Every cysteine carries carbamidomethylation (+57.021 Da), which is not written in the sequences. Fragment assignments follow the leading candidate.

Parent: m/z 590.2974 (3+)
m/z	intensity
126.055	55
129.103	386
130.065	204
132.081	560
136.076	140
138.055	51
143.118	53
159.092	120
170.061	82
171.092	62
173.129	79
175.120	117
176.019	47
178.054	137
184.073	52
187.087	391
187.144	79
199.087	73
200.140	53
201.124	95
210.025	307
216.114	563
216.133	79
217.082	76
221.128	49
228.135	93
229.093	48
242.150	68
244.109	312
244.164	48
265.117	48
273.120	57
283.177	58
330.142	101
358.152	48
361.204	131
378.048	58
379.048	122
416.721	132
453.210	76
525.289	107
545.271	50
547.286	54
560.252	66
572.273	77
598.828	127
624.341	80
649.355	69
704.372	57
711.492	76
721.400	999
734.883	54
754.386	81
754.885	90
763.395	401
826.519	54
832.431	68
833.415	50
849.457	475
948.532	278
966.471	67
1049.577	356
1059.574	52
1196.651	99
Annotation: 136.076 imm(Y) | 159.092 imm(W) | 173.129 internal TV-CO | 175.120 y1 | 200.140 internal VQ-CO | 201.124 internal TV | 216.114 a2 | 228.135 internal VQ | 229.093 internal GGN | 244.109 b2 | 265.117 internal TY | 273.120 internal GNT | 283.177 internal PGK | 330.142 internal GGNT | 358.152 b4 | 361.204 y6(2+) | 416.721 y7-NH3(2+) | 525.289 y9(2+) | 547.286 internal PGKTY | 598.828 y10(2+) | 624.341 y5 | 649.355 y11(2+) | 704.372 y6-NH3 | 721.400 y6 | 734.883 y13(2+) | 754.386 y14-H2O(2+) | 754.885 y14-NH3(2+) | 763.395 y14(2+) | 832.431 y7-NH3 | 849.457 y7 | 948.532 y8 | 1049.577 y9 | 1196.651 y10
Possible sequences:
1) GWGGNTFTVQPGKTYR (prob. 99%)
PTMs: none
Molecular formula: C80H117N23O23
Monoisotopic mass: 1767.8693 Da
Precursor mass error: +0.6 ppm
Bonds covered: 11 of 15
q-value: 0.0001

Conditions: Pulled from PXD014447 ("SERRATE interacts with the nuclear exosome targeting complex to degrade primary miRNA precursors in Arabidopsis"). Species sampled: Arabidopsis thaliana. Cleaved with trypsin. The instrument in this experiment was Q Exactive.